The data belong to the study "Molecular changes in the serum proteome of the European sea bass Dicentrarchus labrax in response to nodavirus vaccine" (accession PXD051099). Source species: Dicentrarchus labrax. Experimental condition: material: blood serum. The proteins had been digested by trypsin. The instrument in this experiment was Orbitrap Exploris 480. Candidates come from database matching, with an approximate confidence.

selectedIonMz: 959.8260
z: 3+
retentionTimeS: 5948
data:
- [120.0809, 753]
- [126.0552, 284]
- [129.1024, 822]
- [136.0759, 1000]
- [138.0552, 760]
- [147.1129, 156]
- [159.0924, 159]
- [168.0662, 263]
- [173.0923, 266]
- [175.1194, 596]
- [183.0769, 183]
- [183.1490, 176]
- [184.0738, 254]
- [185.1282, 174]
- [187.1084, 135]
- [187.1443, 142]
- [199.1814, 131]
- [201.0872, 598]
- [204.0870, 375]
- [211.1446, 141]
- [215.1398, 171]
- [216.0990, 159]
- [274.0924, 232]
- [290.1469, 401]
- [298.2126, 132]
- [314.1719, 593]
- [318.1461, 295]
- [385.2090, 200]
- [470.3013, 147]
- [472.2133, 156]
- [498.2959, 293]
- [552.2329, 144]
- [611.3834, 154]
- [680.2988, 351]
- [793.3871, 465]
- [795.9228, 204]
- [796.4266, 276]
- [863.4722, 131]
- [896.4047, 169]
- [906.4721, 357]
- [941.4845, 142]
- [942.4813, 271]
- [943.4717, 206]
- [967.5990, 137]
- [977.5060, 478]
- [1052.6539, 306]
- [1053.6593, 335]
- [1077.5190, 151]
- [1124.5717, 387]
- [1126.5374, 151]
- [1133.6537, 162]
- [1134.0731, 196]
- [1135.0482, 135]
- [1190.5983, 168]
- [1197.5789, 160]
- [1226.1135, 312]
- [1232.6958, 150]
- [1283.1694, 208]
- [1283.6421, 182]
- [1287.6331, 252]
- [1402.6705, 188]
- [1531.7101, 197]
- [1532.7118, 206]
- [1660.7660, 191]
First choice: EALLAILKDLHEEDYFALIQFDDR - firm
Chemical formula: C132H201N31O41; Calculated monoisotopic mass: 2876.4596 Da; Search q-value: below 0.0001; Neutral mass: 2876.456 Da
Ion assignments: imm F at 120.0809; imm Y at 136.0759; a2 at 173.0923; y1 at 175.1194; b2-H2O at 183.0769; internal-AL at 185.1282; b2 at 201.0872; y2 at 290.1469; internal-ALL at 298.2126; b3 at 314.1719; a5 at 470.3013; b5 at 498.2959; b6 at 611.3834; y5 at 680.2988; y6 at 793.3871; b14++ at 795.9228; b14++ iso1 at 796.4266; y7 at 906.4721; b16-NH3++ at 942.4813; b9 at 967.5990; y8 at 977.5060; y17++ at 1077.5190; y9 at 1124.5717; y18++ at 1134.0731; y19++ at 1190.5983; y20++ at 1226.1135; y10 at 1287.6331; y11 at 1402.6705; y12 at 1531.7101; y12 iso1 at 1532.7118; y13 at 1660.7660